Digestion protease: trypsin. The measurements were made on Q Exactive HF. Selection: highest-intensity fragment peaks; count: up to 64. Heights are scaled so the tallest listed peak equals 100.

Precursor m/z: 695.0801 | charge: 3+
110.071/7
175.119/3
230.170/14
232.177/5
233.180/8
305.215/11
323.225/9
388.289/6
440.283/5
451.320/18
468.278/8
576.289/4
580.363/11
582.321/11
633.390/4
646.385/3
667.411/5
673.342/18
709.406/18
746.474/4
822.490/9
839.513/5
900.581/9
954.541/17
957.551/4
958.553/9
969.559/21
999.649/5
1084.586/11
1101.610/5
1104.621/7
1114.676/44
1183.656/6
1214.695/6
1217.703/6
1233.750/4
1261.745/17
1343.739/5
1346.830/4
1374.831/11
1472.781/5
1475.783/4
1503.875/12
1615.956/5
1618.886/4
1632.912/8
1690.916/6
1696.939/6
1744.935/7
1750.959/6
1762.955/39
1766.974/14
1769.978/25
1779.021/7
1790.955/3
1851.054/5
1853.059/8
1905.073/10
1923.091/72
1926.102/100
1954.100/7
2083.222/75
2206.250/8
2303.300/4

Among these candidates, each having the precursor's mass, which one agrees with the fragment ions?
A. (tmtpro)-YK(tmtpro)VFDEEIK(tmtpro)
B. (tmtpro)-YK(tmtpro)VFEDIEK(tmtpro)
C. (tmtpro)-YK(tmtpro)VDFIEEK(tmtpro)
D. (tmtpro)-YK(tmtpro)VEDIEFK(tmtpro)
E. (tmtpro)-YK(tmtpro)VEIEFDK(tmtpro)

The answer is C. Match counts for b and y ions: 10 for A, 10 for B, 16 for C, 8 for D and 8 for E.

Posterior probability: 99%
Fragment assignments: intact tag at 305.22; a1 at 440.28; y1 at 451.32; b1 at 468.28; y2 at 580.36; y3 at 709.41; y4 at 822.49; b2 at 900.58; y5 at 969.56; b3 at 999.65; y6 at 1084.59; b4 at 1114.68; y7 at 1183.66; a5 at 1233.75; b5 at 1261.75; a6 at 1346.83; b6 at 1374.83; b7 at 1503.88; y8 at 1615.96; b8 at 1632.91; precursor at 2083.22